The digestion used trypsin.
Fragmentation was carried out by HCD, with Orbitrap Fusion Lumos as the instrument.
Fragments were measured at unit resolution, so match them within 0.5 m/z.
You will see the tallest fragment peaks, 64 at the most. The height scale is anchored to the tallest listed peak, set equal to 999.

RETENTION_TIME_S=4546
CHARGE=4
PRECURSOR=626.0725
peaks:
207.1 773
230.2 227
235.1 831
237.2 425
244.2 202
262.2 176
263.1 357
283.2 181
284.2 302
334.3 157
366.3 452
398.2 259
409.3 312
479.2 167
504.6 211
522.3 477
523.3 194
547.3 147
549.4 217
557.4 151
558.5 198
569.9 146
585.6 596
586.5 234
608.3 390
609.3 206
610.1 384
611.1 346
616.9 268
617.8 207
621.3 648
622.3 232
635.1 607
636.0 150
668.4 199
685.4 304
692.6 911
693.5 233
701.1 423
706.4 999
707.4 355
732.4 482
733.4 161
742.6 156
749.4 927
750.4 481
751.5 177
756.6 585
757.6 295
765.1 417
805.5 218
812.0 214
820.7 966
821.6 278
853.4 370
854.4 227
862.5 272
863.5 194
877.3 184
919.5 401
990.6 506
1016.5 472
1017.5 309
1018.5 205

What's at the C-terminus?
Lysine (K).

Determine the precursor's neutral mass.
2500.261 Da, obtained as 4 × (m/z − 1.00728).

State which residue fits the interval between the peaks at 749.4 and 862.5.
The difference is 113.1, which corresponds to leucine or isoleucine (L/I), residue mass 113.1.

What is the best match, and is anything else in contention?
VHELIERYEVDQQIQVLM[Oxidation]DK (confidence 99%)

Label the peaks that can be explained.
262.2 y2+ +DK, 409.3 y3+ +M[Oxidation], 522.3 y4+ +L, 621.3 y5+ +V, 749.4 y6+ +Q, 862.5 y7+ +I, 990.6 y8+ +Q, 237.2 b2+ +VH, 366.3 b3+ +E, 479.2 b4+ +L, 585.6 b9++, 635.1 b10++ +V, 692.6 b11++ +D, 756.6 b12++ +Q, 820.7 b13++ +Q, 877.3 b14++ +I, 244.2 y2-H2O+, 523.3 y4+ iso1, 622.3 y5+ iso1, 750.4 y6+ iso1, 863.5 y7+ iso1